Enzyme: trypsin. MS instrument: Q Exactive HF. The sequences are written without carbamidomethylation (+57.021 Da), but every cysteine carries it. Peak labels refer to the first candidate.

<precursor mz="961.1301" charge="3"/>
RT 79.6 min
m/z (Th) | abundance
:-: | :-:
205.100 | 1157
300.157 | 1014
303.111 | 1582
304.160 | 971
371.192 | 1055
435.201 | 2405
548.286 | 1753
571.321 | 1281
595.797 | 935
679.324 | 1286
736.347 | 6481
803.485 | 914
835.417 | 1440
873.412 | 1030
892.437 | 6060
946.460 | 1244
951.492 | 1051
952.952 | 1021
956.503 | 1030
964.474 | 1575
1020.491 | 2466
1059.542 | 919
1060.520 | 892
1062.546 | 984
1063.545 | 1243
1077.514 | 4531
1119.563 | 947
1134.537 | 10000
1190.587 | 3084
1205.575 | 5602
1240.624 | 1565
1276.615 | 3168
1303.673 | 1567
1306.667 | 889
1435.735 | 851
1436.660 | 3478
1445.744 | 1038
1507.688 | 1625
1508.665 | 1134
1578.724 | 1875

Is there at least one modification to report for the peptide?
Modifications to report: none.

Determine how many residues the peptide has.
Length: 27 residues.

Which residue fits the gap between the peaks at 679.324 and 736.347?
Observed difference: 57.023. Matching residue: glycine (G). Residue mass: 57.021.

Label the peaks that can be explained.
{"AAC internal": 303.111, "y2": 304.160, "y3": 435.201, "y4": 548.286, "b10++": 595.797, "y5": 679.324, "y6": 736.347, "y7": 835.417, "b7": 873.412, "y8": 892.437, "y11": 1134.537, "b10": 1190.587, "y12": 1205.575, "y13": 1276.615, "b11": 1303.673, "b13": 1445.744, "y15": 1507.688, "y16": 1578.724}

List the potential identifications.
1) MIKEDQQFGLIAACAAGGQGVGMIMER | almost certain, 99%

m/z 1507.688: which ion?
The peak at m/z 1507.688 is the ion y15, which here means the last 15 residues (ACAAGGQGVGMIMER), charge 1+.

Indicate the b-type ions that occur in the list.
b7, b10, b11 and b13.